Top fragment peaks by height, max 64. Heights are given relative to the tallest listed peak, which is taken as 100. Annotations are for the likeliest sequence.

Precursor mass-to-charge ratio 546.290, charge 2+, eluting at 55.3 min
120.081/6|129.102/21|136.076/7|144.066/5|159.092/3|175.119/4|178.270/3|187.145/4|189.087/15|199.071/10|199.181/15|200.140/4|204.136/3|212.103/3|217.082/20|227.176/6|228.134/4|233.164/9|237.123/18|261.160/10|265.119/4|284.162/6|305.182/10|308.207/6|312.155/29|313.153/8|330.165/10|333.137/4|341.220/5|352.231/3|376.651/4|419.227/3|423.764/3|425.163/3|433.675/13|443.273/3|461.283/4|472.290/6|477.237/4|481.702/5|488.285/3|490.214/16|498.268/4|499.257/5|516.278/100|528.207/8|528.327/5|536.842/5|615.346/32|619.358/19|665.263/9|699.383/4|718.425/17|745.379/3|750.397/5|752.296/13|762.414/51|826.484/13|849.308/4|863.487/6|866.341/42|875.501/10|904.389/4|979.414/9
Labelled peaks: imm. F = 120.081 | y1-18 = 129.102 | a2 = 189.087 | b2-18 = 199.071 | y2 = 204.136 | PN internal = 212.103 | b2 = 217.082 | IF-28 internal = 233.164 | IF internal = 261.160 | y3 = 305.182 | b3-18 = 312.155 | PNT internal = 313.153 | b3 = 330.165 | y4 = 419.227 | b4 = 477.237 | y5-18 = 498.268 | y5-17 = 499.257 | y5 = 516.278 | y6 = 615.346 | y7 = 762.414 | y8 = 875.501
What it could be:
- DTIFVPNTGK | 99%
PTMs: none
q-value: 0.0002
Taxon: Homo sapiens
Order taken from the database: D1-T2, G9-K10

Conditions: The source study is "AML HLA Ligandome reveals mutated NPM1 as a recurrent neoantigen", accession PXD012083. Sampled organism(s): Homo sapiens. The analysis was done without digesting the sample with a protease. Fragmentation method: HCD.